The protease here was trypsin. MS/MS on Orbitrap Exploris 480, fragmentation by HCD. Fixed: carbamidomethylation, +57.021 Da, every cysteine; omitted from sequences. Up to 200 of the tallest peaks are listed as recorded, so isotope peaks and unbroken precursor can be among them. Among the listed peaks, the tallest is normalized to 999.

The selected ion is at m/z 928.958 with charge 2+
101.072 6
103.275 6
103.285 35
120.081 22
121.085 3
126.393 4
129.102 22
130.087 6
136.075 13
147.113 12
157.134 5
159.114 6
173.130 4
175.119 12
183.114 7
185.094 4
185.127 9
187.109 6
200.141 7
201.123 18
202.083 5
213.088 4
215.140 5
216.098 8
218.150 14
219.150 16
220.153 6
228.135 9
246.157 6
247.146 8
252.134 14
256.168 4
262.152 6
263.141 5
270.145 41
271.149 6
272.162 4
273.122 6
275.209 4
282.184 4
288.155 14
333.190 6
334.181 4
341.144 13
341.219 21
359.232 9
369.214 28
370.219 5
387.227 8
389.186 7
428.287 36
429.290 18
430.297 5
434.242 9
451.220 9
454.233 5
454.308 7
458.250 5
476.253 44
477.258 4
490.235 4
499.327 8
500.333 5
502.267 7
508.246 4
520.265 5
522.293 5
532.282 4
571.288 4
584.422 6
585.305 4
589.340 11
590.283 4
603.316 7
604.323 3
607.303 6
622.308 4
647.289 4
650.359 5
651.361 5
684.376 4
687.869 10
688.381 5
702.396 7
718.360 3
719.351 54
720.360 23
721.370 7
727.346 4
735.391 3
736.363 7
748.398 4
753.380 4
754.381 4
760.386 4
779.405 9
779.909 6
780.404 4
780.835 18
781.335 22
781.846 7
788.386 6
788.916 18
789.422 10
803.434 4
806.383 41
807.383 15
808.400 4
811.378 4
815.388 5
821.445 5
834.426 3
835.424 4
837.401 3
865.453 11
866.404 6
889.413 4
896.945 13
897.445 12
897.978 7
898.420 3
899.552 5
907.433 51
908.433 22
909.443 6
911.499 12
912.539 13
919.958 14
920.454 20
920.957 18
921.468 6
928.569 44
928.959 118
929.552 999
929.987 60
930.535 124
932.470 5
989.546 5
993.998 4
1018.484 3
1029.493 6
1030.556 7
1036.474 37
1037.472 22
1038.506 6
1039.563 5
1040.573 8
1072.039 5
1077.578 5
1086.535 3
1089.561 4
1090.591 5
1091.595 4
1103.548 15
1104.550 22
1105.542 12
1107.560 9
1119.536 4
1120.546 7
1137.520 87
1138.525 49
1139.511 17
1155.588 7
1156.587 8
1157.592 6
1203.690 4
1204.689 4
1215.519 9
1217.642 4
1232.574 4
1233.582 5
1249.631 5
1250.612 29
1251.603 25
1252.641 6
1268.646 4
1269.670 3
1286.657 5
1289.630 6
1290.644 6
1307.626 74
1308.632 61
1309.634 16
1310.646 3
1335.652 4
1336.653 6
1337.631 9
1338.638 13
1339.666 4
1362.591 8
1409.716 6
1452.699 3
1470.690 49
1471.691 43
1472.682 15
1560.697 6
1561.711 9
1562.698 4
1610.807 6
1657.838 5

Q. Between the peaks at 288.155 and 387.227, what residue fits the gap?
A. Observed difference: 99.072. Matching residue: valine (V). Residue mass: 99.068.

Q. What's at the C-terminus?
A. R (arginine).

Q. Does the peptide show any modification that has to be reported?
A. Negative.

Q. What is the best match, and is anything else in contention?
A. VTSVYGLTETSPGMTASR, firm

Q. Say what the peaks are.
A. y1 at 175.12; y2 at 262.15; y3 at 333.19; y4 at 434.24; y7 at 719.35; y8 at 806.38; y9 at 907.43; y10 at 1036.47; y11 at 1137.52; y12 at 1250.61; y13 at 1307.63; y14 at 1470.69; b2 at 201.12; b3 at 288.16; b4 at 387.23; b6 at 607.30; b8 at 821.45; y9-H2O at 889.41; y12-NH3 at 1233.58; y13-H2O at 1289.63; b2-H2O at 183.11; b3-H2O at 270.15; b4-H2O at 369.21; b5-H2O at 532.28; b8-H2O at 803.43; b9-H2O at 932.47; b11-H2O at 1120.55; a2 at 173.13; a4 at 359.23; p-H2O^2 at 919.96; p-NH3^2 at 920.45; p^2 at 928.96; int SV-CO at 159.11; int SP at 185.09; int SV at 187.11; int LT at 215.14; int VY at 263.14; int GLT at 272.16; int TSVY at 451.22; imm Y at 136.08; b3-H2O M+1 at 271.15; b4-H2O M+1 at 370.22; y7 M+1 at 720.36; y7 M+2 at 721.37; y8 M+1 at 807.38; y9 M+1 at 908.43; y9 M+2 at 909.44; p-NH3^2 M+1 at 920.96; y10 M+1 at 1037.47; y11 M+1 at 1138.53; y13-H2O M+1 at 1290.64; y13 M+1 at 1308.63; y13 M+2 at 1309.63; y13 M+3 at 1310.65; y14 M+1 at 1471.69; y14 M+2 at 1472.68

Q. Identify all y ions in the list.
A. y1, y2, y3, y4, y7, y8, y9, y10, y11, y12, y13 and y14.